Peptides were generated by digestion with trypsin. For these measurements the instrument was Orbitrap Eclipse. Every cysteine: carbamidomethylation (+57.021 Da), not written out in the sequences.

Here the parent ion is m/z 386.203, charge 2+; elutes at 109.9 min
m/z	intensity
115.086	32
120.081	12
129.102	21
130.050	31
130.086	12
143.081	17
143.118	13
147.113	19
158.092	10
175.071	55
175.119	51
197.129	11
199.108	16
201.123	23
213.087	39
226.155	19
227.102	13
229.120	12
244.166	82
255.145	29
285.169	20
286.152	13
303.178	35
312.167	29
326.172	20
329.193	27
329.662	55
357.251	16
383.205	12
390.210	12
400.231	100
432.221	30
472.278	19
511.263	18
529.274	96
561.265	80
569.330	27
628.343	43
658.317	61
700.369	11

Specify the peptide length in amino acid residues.
7 residues.

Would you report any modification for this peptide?
No.

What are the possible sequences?
EIEPGAR (confidence 98%)

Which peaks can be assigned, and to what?
175.119 (y1), 303.178 (y3), 400.231 (y4), 529.274 (y5), 158.092 (y1-NH3), 285.169 (y3-H2O), 286.152 (y3-NH3), 383.205 (y4-NH3), 511.263 (y5-H2O)

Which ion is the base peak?
Ion: y4. m/z: 400.231. Corresponds to the last 4 residues (PGAR), charge 1+.

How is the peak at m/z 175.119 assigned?
m/z 175.119 corresponds to y1, i.e. the last residue (R), charge 1+.

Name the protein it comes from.
Probable conserved transmembrane protein (Rv2732c, O33237), residues 28 to 34.